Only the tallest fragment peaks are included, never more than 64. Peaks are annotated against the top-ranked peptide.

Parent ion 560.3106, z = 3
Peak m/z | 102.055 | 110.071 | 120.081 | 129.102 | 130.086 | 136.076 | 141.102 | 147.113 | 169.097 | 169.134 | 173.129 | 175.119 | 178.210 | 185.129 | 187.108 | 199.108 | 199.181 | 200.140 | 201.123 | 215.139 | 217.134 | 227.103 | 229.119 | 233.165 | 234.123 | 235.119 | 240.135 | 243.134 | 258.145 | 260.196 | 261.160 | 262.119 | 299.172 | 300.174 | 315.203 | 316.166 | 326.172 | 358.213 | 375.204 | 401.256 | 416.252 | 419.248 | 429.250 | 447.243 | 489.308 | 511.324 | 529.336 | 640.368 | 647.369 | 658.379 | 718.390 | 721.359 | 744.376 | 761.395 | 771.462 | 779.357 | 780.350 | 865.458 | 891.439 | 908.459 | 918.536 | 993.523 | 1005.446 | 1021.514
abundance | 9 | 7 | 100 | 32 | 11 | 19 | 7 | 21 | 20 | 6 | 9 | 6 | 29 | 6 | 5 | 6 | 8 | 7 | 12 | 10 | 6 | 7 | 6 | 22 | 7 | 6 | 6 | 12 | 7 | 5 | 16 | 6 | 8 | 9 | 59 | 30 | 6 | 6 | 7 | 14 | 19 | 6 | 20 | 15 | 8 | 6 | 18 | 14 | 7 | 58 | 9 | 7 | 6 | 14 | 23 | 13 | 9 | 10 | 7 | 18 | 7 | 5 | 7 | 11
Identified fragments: 147.11 -> y1, 315.20 -> y3, 416.25 -> y4, 529.34 -> y5, 658.38 -> y6, 771.46 -> y7, 918.54 -> y8, 908.46 -> b8, 129.10 -> y1-18, 130.09 -> y1-17, 200.14 -> y2-18, 201.12 -> y2-17, 511.32 -> y5-18, 640.37 -> y6-18, 235.12 -> b4-17(2+), 141.10 -> int(PA-28), 169.10 -> int(PA), 199.11 -> int(TP), 215.14 -> int(LT), 229.12 -> int(IN[Deamidated]), 233.17 -> int(FI-28), 243.13 -> int(IE), 261.16 -> int(FI), 102.06 -> immonium E, 120.08 -> immonium F
Potential peptides:
1. [Acetyl]-KIN[Deamidated]SFGAFIELTPAK (prob. 90%)
Calculated mass: 1677.8978 Da
Measured neutral mass: 1677.910 Da
Order not shown by the fragments: K1-A7, P13-A14

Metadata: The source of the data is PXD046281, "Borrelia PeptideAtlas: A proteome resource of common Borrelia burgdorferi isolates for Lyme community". In terms of species, the sample is from Borreliella burgdorferi. Recorded for this sample: run type: fraction series; strain: B31-5A4; extract: total proteome, high pH reversed-phase fractionation; fraction: fraction 12.